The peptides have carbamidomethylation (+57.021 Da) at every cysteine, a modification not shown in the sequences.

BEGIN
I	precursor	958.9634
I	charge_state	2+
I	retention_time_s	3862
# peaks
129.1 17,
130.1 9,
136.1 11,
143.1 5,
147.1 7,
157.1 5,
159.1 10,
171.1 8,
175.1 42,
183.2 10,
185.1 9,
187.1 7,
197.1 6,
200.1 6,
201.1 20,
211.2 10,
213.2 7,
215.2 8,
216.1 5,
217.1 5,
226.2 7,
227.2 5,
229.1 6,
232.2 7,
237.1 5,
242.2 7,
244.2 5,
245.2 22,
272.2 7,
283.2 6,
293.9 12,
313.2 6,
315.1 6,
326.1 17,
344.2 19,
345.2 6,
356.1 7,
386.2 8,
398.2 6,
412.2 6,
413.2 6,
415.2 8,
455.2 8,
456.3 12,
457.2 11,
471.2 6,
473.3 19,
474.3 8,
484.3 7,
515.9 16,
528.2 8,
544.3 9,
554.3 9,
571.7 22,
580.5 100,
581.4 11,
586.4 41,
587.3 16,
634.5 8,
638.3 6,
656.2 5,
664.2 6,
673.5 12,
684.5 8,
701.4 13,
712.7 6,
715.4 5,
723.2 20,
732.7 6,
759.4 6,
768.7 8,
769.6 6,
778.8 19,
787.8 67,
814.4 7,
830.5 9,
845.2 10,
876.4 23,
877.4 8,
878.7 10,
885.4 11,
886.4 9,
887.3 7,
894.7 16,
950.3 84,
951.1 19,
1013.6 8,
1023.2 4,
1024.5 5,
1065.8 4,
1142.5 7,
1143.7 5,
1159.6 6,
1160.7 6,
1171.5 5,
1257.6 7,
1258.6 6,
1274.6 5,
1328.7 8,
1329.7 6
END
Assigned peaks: y1 +R (175.1), y5 (586.4), y6 +D (701.4), y7 +E (830.5), y9^2 +SL (515.9), y10 +E (1159.6), y10^2 (580.5), y11 +D (1274.6), y12^2 +A (673.5), y13^2 +V (723.2), y14^2 +E (787.8), y16^2 +VD (894.7), b2 +EV (229.1), b3 +D (344.2), b8 (887.3), y1-H2O (157.1), y2-H2O (313.2), y4-NH3 (456.3), y6-NH3 (684.5), y9-NH3 (1013.6), y10-NH3 (1142.5), y11-NH3 (1257.6), y12-NH3 (1328.7), b2-H2O (211.2), b3-H2O (326.1), b4-H2O (455.2), b5-H2O (554.3), a2 (201.1), a5 (544.3), y4 or b4 (473.3), precursor-H2O^2 (950.3), y5 isotope (587.3), y10-NH3 isotope (1143.7), y11-NH3 isotope (1258.6), y12-NH3 isotope (1329.7)
Possible identities:
* EVDEVADESLEDLAARR (confidence 0.99)
PTMs: none; Molecular formula: C78H129N23O33; Calculated monoisotopic mass: 1915.9123 Da; Bond coverage: 12 of 16; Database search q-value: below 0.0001; Protein: dUTPase (MSMEI_5183, I7G7C4); Location: 14-30; Taxon: Mycolicibacterium smegmatis; Measured neutral mass: 1915.912 Da; Order taken from the database: S9-L10, L13-R16

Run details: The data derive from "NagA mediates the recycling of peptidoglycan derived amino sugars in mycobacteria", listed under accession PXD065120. Organism(s): Mycolicibacterium smegmatis. Experimental condition: material: whole cells; medium: Middlebrook 7H9; time: mid-exponential phase (OD600 0.8); genotype: nagA deletion mutant. Digested with trypsin. Acquisition instrument: Orbitrap Fusion. Fragment tolerance: 0.5 m/z.